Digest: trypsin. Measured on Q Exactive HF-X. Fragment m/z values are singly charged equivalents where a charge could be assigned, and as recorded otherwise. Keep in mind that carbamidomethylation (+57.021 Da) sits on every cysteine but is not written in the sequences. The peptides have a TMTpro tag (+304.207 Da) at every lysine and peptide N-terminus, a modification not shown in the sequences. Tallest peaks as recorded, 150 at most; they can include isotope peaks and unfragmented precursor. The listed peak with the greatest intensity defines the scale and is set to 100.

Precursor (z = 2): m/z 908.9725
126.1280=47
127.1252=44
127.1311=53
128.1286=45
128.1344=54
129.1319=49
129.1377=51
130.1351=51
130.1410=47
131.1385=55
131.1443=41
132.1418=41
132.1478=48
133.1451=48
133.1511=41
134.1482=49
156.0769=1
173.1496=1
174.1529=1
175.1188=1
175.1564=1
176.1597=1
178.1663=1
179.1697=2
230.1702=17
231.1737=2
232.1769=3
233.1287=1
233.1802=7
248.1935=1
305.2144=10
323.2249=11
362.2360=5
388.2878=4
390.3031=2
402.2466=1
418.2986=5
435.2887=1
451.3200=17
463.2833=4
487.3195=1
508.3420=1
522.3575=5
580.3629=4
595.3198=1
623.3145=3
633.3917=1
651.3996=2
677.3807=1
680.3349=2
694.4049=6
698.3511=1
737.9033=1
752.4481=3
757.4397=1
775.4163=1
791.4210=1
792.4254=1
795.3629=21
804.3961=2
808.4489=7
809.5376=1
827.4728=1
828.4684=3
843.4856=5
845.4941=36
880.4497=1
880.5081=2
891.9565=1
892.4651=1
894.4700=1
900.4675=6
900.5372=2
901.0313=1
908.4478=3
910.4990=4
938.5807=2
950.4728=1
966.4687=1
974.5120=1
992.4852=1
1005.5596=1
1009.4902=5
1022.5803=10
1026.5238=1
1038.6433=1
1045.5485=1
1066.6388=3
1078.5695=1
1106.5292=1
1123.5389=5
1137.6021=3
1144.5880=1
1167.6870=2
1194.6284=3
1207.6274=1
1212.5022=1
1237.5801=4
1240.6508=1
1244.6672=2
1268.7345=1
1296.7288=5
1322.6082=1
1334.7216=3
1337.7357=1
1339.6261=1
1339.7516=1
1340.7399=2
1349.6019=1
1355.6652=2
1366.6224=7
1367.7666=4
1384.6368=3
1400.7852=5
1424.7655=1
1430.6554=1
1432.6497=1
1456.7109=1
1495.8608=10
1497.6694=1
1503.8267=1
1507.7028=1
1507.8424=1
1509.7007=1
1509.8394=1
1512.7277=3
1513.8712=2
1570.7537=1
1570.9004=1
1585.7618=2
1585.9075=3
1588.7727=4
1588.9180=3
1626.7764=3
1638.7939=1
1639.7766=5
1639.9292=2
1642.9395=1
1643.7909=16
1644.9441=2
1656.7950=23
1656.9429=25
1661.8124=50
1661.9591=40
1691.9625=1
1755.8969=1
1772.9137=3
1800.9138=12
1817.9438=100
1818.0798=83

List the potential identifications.
1. GTCGDLTNNEK	0.99

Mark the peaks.
* 126.1280 = tag reporter
* 127.1252 = tag reporter
* 127.1311 = tag reporter
* 128.1286 = tag reporter
* 128.1344 = tag reporter
* 129.1319 = tag reporter
* 129.1377 = tag reporter
* 130.1351 = tag reporter
* 130.1410 = tag reporter
* 131.1385 = tag reporter
* 131.1443 = tag reporter
* 132.1418 = tag reporter
* 132.1478 = tag reporter
* 133.1451 = tag reporter
* 133.1511 = tag reporter
* 134.1482 = tag reporter
* 305.2144 = tag ion
* 362.2360 = b1
* 435.2887 = a2
* 451.3200 = y1
* 463.2833 = b2
* 580.3629 = y2
* 595.3198 = a3
* 623.3145 = b3
* 677.3807 = y3-NH3
* 680.3349 = b4
* 694.4049 = y3
* 791.4210 = y4-NH3
* 795.3629 = b5
* 808.4489 = y4
* 892.4651 = y5-NH3
* 1005.5596 = y6-NH3
* 1009.4902 = b7
* 1022.5803 = y6
* 1123.5389 = b8
* 1137.6021 = y7
* 1194.6284 = y8
* 1237.5801 = b9
* 1349.6019 = b10-NH3
* 1366.6224 = b10